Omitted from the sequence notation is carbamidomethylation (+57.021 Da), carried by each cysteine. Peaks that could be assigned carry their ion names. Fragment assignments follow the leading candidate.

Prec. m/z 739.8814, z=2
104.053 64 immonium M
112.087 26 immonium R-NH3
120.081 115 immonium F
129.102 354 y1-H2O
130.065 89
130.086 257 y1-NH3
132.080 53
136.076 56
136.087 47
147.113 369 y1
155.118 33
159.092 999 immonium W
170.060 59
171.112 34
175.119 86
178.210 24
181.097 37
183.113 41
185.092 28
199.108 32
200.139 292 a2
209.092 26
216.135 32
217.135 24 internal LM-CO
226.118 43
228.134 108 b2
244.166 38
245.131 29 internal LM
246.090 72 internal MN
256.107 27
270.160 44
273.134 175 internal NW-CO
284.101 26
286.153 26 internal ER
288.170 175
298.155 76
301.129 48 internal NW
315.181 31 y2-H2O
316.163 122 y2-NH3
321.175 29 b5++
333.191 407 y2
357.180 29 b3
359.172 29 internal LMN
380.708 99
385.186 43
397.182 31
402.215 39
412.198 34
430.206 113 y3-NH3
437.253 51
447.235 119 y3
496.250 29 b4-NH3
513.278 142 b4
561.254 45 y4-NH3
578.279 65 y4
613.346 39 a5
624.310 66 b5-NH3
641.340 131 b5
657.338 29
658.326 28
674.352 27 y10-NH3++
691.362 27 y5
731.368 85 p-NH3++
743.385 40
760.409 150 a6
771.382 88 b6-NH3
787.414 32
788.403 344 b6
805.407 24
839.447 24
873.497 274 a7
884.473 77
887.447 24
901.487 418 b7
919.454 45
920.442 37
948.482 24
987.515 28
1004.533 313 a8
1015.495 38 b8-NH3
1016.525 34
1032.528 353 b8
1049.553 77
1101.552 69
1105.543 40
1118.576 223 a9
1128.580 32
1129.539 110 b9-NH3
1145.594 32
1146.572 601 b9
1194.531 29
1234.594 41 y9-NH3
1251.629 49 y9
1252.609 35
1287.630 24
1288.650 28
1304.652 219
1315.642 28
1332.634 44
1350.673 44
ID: NIERQFLMNWK
Confidence: high
Mods: none
Theoretical neutral mass: 1477.7500 Da
Error: -1.2 ppm
Matched intensity: 75%
Bonds covered: 9 of 10
Neutral mass: 1477.748 Da
Order not shown by the fragments: N1-I2

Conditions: Recorded for this sample: run type: standard. The fragments were produced by HCD. Material: synthetic peptides.